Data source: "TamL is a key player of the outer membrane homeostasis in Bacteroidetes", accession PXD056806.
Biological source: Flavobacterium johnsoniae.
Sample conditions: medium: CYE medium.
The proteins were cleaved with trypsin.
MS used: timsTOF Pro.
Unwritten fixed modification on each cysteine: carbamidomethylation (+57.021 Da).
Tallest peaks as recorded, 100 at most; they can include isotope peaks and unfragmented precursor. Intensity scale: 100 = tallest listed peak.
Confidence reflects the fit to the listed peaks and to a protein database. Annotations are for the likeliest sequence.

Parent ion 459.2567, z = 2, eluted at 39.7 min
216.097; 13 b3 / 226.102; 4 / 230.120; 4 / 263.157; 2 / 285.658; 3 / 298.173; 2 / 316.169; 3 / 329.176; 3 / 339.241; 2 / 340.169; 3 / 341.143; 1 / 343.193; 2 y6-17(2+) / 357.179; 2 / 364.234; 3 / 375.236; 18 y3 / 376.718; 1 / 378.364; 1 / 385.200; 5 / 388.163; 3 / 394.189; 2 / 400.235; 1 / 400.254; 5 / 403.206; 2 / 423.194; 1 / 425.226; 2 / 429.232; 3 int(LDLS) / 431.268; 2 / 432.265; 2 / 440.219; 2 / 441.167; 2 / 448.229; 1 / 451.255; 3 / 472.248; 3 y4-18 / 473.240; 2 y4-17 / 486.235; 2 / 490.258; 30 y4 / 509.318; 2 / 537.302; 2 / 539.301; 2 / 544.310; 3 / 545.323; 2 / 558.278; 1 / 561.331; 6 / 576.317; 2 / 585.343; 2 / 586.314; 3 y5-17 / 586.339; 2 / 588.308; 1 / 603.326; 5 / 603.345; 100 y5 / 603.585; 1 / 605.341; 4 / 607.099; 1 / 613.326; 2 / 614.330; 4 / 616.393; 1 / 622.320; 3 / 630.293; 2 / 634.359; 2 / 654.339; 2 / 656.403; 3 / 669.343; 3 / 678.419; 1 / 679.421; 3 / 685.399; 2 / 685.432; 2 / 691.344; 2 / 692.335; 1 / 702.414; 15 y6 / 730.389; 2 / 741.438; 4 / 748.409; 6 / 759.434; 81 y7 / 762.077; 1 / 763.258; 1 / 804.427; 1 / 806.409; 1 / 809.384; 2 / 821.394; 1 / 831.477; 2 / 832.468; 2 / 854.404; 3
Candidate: SAGVLDLSR
Est. probability: 99%
Mods: none; Mass error: +1.1 ppm; Protein: TonB-dependent receptor (Fjoh_0249, A5FND5); Order taken from the database: S1-A2, L7-R9